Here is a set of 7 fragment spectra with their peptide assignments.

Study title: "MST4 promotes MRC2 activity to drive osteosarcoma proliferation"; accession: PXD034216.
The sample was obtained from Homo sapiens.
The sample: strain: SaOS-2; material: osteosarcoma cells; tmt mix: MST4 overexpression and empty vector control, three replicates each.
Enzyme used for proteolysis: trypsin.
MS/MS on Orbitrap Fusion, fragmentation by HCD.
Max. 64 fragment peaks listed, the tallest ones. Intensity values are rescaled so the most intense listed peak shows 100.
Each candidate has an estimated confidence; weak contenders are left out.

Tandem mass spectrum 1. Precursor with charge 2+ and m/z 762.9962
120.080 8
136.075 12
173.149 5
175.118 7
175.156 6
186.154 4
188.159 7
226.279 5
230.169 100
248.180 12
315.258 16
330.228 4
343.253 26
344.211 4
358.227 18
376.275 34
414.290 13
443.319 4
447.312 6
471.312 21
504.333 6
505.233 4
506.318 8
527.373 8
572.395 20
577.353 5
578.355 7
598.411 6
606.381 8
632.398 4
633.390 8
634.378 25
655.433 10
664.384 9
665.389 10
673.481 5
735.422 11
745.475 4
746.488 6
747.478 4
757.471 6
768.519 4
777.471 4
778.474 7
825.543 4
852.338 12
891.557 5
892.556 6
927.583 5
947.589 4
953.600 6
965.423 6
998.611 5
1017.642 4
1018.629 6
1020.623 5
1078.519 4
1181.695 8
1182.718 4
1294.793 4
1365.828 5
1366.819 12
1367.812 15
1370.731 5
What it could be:
- (+229.16)-LALAGIGQPVK(+229.16)	high
Explained intensity: 42%
Assigned peaks:
120.080 8 ?
136.075 12 ?
173.149 5 ?
175.118 7 ?
175.156 6 ?
186.154 4 ?
188.159 7 ?
226.279 5 ?
230.169 100 intact tag
248.180 12 ?
315.258 16 a1+
330.228 4 ?
343.253 26 b1+
344.211 4 ?
358.227 18 ?
376.275 34 y1+
414.290 13 b2+
443.319 4 ?
447.312 6 ?
471.312 21 ?
504.333 6 ?
505.233 4 ?
506.318 8 ?
527.373 8 b3+
572.395 20 y3+
577.353 5 ?
578.355 7 ?
598.411 6 b4+
606.381 8 ?
632.398 4 ?
633.390 8 ?
634.378 25 ?
655.433 10 b5+
664.384 9 ?
665.389 10 ?
673.481 5 ?
735.422 11 ?
745.475 4 ?
746.488 6 ?
747.478 4 ?
757.471 6 y5+
768.519 4 b6+
777.471 4 ?
778.474 7 ?
825.543 4 b7+
852.338 12 ?
891.557 5 ?
892.556 6 ?
927.583 5 y7+
947.589 4 ?
953.600 6 b8+
965.423 6 ?
998.611 5 y8+
1017.642 4 ?
1018.629 6 ?
1020.623 5 ?
1078.519 4 ?
1181.695 8 ?
1182.718 4 y10+
1294.793 4 ?
1365.828 5 ?
1366.819 12 ?
1367.812 15 ?
1370.731 5 ?

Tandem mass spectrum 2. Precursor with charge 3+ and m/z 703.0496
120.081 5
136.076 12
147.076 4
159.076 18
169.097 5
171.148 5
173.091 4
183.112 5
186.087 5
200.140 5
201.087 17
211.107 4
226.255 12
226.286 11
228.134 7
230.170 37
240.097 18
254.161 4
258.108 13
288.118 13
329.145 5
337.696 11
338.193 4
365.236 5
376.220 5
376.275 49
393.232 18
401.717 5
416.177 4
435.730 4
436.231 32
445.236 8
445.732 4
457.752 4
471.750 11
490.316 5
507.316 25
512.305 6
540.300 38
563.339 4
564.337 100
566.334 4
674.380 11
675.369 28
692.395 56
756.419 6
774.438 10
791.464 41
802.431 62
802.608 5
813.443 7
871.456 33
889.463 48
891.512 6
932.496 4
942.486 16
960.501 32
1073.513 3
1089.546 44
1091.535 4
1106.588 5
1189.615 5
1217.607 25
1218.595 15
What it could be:
- (+229.16)-YFYVSAEQVVQGMK(+229.16)	high
Explained intensity: 80%
Assigned peaks:
120.081 5 immonium F
136.076 12 immonium Y
147.076 4 ?
159.076 18 internal SA
169.097 5 ?
171.148 5 ?
173.091 4 internal AE-CO
183.112 5 ?
186.087 5 internal QG
200.140 5 internal QV-CO
201.087 17 internal AE
211.107 4 ?
226.255 12 ?
226.286 11 ?
228.134 7 internal QV
230.170 37 intact tag
240.097 18 internal EQ-H2O
254.161 4 y2++
258.108 13 internal EQ
288.118 13 internal SAE
329.145 5 internal AEQ
337.696 11 ?
338.193 4 ?
365.236 5 a1+
376.220 5 ?
376.275 49 y1+
393.232 18 b1+
401.717 5 ?
416.177 4 internal SAEQ
435.730 4 ?
436.231 32 ?
445.236 8 ?
445.732 4 ?
457.752 4 ?
471.750 11 ?
490.316 5 ?
507.316 25 y2+
512.305 6 a2+
540.300 38 b2+
563.339 4 ?
564.337 100 y3+
566.334 4 ?
674.380 11 y4-H2O+
675.369 28 a3+
692.395 56 y4+
756.419 6 ?
774.438 10 y5-NH3+
791.464 41 y5+
802.431 62 b4+
802.608 5 ?
813.443 7 ?
871.456 33 b5-H2O+
889.463 48 b5+
891.512 6 ?
932.496 4 ?
942.486 16 b6-H2O+
960.501 32 b6+
1073.513 3 ?
1089.546 44 b7+
1091.535 4 ?
1106.588 5 ?
1189.615 5 ?
1217.607 25 b8+
1218.595 15 ?

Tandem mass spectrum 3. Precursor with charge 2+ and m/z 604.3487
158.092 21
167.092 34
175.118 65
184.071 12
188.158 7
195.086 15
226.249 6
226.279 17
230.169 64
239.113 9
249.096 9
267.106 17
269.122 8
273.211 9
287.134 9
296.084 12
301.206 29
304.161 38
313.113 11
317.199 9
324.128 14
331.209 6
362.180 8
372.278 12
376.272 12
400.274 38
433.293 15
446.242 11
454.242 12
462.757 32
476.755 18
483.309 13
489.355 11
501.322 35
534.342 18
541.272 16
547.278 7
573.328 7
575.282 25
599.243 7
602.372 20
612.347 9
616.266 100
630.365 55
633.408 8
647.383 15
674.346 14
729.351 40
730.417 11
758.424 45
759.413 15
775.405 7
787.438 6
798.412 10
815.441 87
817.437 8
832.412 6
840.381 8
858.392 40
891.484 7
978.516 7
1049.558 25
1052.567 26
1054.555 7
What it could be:
- (+229.16)-SEEVTGK(+229.16)	fairly high
Explained intensity: 16%
Assigned peaks:
158.092 21 ?
167.092 34 ?
175.118 65 ?
184.071 12 ?
188.158 7 ?
195.086 15 ?
226.249 6 ?
226.279 17 ?
230.169 64 intact tag
239.113 9 ?
249.096 9 ?
267.106 17 ?
269.122 8 ?
273.211 9 ?
287.134 9 ?
296.084 12 ?
301.206 29 ?
304.161 38 ?
313.113 11 ?
317.199 9 b1+
324.128 14 ?
331.209 6 ?
362.180 8 ?
372.278 12 ?
376.272 12 y1+
400.274 38 ?
433.293 15 y2+
446.242 11 b2+
454.242 12 ?
462.757 32 ?
476.755 18 ?
483.309 13 ?
489.355 11 ?
501.322 35 ?
534.342 18 y3+
541.272 16 ?
547.278 7 a3+
573.328 7 ?
575.282 25 b3+
599.243 7 ?
602.372 20 ?
612.347 9 ?
616.266 100 ?
630.365 55 ?
633.408 8 y4+
647.383 15 ?
674.346 14 b4+
729.351 40 ?
730.417 11 ?
758.424 45 ?
759.413 15 ?
775.405 7 b5+
787.438 6 ?
798.412 10 ?
815.441 87 ?
817.437 8 ?
832.412 6 b6+
840.381 8 ?
858.392 40 ?
891.484 7 y6+
978.516 7 ?
1049.558 25 ?
1052.567 26 ?
1054.555 7 ?

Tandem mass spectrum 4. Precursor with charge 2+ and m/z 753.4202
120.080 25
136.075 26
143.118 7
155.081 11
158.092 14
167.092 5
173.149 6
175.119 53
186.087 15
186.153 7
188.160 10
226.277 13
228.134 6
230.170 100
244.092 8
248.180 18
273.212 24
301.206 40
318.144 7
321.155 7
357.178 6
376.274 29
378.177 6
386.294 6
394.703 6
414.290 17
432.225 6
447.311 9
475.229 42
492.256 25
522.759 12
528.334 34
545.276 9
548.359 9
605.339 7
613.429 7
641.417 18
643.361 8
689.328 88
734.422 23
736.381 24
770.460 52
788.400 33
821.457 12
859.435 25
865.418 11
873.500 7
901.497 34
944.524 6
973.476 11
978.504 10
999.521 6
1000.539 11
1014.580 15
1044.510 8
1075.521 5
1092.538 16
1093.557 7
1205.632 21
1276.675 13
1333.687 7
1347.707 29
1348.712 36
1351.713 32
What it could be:
- (+229.16)-ALNIEMLPGYR	high
Explained intensity: 54%
Assigned peaks:
120.080 25 ?
136.075 26 immonium Y
143.118 7 ?
155.081 11 internal PG
158.092 14 y1-NH3+
167.092 5 ?
173.149 6 ?
175.119 53 y1+
186.087 15 ?
186.153 7 ?
188.160 10 ?
226.277 13 ?
228.134 6 internal LN
230.170 100 intact tag
244.092 8 ?
248.180 18 ?
273.212 24 a1+
301.206 40 b1+
318.144 7 internal PGY
321.155 7 y2-NH3+
357.178 6 internal NIE
376.274 29 ?
378.177 6 y3-NH3+
386.294 6 a2+
394.703 6 ?
414.290 17 b2+
432.225 6 ?
447.311 9 ?
475.229 42 y4-NH3+
492.256 25 y4+
522.759 12 ?
528.334 34 b3+
545.276 9 ?
548.359 9 ?
605.339 7 y5+
613.429 7 ?
641.417 18 b4+
643.361 8 ?
689.328 88 ?
734.422 23 ?
736.381 24 y6+
770.460 52 b5+
788.400 33 ?
821.457 12 ?
859.435 25 ?
865.418 11 y7+
873.500 7 a6+
901.497 34 b6+
944.524 6 ?
973.476 11 ?
978.504 10 y8+
999.521 6 ?
1000.539 11 ?
1014.580 15 b7+
1044.510 8 ?
1075.521 5 y9-NH3+
1092.538 16 y9+
1093.557 7 ?
1205.632 21 y10+
1276.675 13 ?
1333.687 7 ?
1347.707 29 ?
1348.712 36 ?
1351.713 32 ?

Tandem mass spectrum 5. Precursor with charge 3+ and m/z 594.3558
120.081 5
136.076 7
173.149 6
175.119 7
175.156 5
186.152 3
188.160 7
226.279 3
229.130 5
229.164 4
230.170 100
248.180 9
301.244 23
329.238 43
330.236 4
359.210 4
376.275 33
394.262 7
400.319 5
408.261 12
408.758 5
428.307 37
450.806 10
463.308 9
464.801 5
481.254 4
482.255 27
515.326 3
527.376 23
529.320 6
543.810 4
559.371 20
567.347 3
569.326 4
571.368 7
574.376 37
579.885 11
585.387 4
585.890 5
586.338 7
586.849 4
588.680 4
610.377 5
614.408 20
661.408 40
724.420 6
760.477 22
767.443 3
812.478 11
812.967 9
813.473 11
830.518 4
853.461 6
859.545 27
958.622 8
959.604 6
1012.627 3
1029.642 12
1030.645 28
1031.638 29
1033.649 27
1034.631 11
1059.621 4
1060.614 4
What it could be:
- (+229.16)-K(+229.16)NNIENFSK(+229.16)	fairly high
Explained intensity: 24%
Assigned peaks:
120.081 5 immonium F
136.076 7 ?
173.149 6 ?
175.119 7 ?
175.156 5 ?
186.152 3 ?
188.160 7 ?
226.279 3 ?
229.130 5 ?
229.164 4 ?
230.170 100 intact tag
248.180 9 ?
301.244 23 ?
329.238 43 ?
330.236 4 ?
359.210 4 ?
376.275 33 y1+
394.262 7 ?
400.319 5 ?
408.261 12 b3++
408.758 5 ?
428.307 37 ?
450.806 10 ?
463.308 9 y2+
464.801 5 b4++
481.254 4 ?
482.255 27 ?
515.326 3 ?
527.376 23 ?
529.320 6 b5++
543.810 4 ?
559.371 20 ?
567.347 3 ?
569.326 4 ?
571.368 7 ?
574.376 37 ?
579.885 11 ?
585.387 4 ?
585.890 5 ?
586.338 7 b6++
586.849 4 ?
588.680 4 parent-NH3+++
610.377 5 y3+
614.408 20 ?
661.408 40 ?
724.420 6 y4+
760.477 22 ?
767.443 3 ?
812.478 11 ?
812.967 9 ?
813.473 11 ?
830.518 4 ?
853.461 6 y5+
859.545 27 ?
958.622 8 ?
959.604 6 ?
1012.627 3 ?
1029.642 12 ?
1030.645 28 ?
1031.638 29 ?
1033.649 27 ?
1034.631 11 ?
1059.621 4 ?
1060.614 4 ?

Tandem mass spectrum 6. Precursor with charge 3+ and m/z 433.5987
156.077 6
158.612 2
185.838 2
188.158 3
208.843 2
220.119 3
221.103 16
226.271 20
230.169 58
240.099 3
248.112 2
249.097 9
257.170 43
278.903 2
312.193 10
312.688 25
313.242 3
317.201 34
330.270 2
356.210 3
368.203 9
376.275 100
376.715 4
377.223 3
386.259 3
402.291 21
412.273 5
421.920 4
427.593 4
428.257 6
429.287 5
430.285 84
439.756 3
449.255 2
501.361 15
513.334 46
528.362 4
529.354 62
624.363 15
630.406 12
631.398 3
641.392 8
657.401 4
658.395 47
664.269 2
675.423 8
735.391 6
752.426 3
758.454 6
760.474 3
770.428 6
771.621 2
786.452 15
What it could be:
- (+229.16)-SLVEQHK(+229.16)	high
Explained intensity: 78%
Assigned peaks:
156.077 6 ?
158.612 2 ?
185.838 2 ?
188.158 3 ?
208.843 2 ?
220.119 3 ?
221.103 16 ?
226.271 20 ?
230.169 58 intact tag
240.099 3 ?
248.112 2 ?
249.097 9 ?
257.170 43 y2++
278.903 2 ?
312.193 10 ?
312.688 25 y3-NH3++
313.242 3 ?
317.201 34 b1+
330.270 2 ?
356.210 3 ?
368.203 9 ?
376.275 100 y1+
376.715 4 y4-H2O++
377.223 3 ?
386.259 3 ?
402.291 21 a2+
412.273 5 b2-H2O+
421.920 4 ?
427.593 4 parent-H2O+++
428.257 6 ?
429.287 5 ?
430.285 84 b2+
439.756 3 ?
449.255 2 ?
501.361 15 a3+
513.334 46 y2+
528.362 4 ?
529.354 62 b3+
624.363 15 y3-NH3+
630.406 12 ?
631.398 3 ?
641.392 8 y3+
657.401 4 ?
658.395 47 b4+
664.269 2 ?
675.423 8 ?
735.391 6 ?
752.426 3 y4-H2O+
758.454 6 a5+
760.474 3 ?
770.428 6 y4+
771.621 2 ?
786.452 15 b5+

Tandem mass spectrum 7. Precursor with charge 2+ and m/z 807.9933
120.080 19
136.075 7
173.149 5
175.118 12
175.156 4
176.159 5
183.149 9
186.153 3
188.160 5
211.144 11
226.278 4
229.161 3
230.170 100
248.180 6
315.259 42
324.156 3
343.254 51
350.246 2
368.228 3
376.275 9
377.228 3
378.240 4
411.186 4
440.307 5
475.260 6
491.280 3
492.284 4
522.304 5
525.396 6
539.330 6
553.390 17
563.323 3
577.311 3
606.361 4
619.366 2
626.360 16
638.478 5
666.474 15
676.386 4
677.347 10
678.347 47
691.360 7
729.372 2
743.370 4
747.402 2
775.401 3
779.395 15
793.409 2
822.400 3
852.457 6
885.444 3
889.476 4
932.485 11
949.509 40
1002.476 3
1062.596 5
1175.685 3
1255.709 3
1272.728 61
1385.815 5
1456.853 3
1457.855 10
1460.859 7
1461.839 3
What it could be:
- (+229.16)-LPLLPPESPGPLR	high
Explained intensity: 66%
Assigned peaks:
120.080 19 ?
136.075 7 ?
173.149 5 ?
175.118 12 y1+
175.156 4 ?
176.159 5 ?
183.149 9 internal PL-CO
186.153 3 ?
188.160 5 ?
211.144 11 internal PL
226.278 4 ?
229.161 3 ?
230.170 100 intact tag
248.180 6 ?
315.259 42 a1+
324.156 3 internal PPE
343.254 51 b1+
350.246 2 ?
368.228 3 y3-NH3+
376.275 9 ?
377.228 3 ?
378.240 4 ?
411.186 4 internal PPES
440.307 5 b2+
475.260 6 y9++
491.280 3 ?
492.284 4 ?
522.304 5 y5-NH3+
525.396 6 a3+
539.330 6 y5+
553.390 17 b3+
563.323 3 ?
577.311 3 ?
606.361 4 ?
619.366 2 ?
626.360 16 y6+
638.478 5 a4+
666.474 15 b4+
676.386 4 ?
677.347 10 ?
678.347 47 ?
691.360 7 ?
729.372 2 ?
743.370 4 ?
747.402 2 ?
775.401 3 ?
779.395 15 ?
793.409 2 ?
822.400 3 ?
852.457 6 y8+
885.444 3 ?
889.476 4 ?
932.485 11 y9-NH3+
949.509 40 y9+
1002.476 3 ?
1062.596 5 y10+
1175.685 3 y11+
1255.709 3 y12-NH3+
1272.728 61 y12+
1385.815 5 ?
1456.853 3 ?
1457.855 10 ?
1460.859 7 ?
1461.839 3 ?